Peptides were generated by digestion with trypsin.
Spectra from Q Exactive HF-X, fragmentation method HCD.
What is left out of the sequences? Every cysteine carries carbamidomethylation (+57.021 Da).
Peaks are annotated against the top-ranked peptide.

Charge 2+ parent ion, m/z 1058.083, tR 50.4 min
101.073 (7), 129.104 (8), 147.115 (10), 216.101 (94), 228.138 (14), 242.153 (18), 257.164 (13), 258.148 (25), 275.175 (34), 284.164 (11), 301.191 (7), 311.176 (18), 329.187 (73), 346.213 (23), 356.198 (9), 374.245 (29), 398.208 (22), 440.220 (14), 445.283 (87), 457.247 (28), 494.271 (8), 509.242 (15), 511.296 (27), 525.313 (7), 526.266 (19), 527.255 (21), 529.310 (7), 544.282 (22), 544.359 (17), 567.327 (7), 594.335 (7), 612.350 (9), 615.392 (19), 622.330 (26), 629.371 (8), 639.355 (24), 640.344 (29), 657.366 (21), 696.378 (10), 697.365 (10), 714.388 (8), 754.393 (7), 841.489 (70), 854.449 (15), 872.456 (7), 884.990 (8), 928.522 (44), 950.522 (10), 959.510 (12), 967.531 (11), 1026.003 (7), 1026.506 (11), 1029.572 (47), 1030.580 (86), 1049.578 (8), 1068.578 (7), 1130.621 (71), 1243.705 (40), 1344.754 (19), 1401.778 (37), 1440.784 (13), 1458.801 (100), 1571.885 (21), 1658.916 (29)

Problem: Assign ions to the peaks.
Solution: 147.12 (y1 +K); 275.18 (y2 +Q); 374.25 (y3 +V); 445.28 (y4 +A); 615.39 (y6 +AV); 841.49 (y8 +PE); 928.52 (y9 +S); 1029.57 (y10 +T); 1130.62 (y11 +T); 1243.71 (y12 +L); 1344.75 (y13 +T); 1401.78 (y14 +G); 1458.80 (y15 +G); 1571.89 (y16 +L); 1658.92 (y17 +S); 216.10 (b2 +TN); 329.19 (b3 +L); 457.25 (b4 +Q); 544.28 (b5 +S); 657.37 (b6 +L); 714.39 (b7 +G); 872.46 (b9 +GT); 129.10 (y1-H2O); 257.16 (y2-H2O); 258.15 (y2-NH3); 1440.78 (y15-H2O); 884.99 (y18-H2O++); 311.18 (b3-H2O); 440.22 (b4-NH3); 526.27 (b5-H2O); 527.26 (b5-NH3); 639.36 (b6-H2O); 640.34 (b6-NH3); 696.38 (b7-H2O); 697.37 (b7-NH3); 854.45 (b9-H2O); 967.53 (b10-H2O); 1068.58 (b11-H2O); 301.19 (a3); 629.37 (a6); 1049.58 (parent-NH3++); 228.14 (internal NL); 242.15 (internal LQ); 356.20 (internal NLQ); 101.07 (Q immonium)

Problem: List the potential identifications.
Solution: TNLQSLGGTLTTSPEAVAVQK, probability 99%

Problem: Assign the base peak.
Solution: The signal at m/z 1458.801 is annotated y15: the last 15 residues (GGTLTTSPEAVAVQK), charge 1+.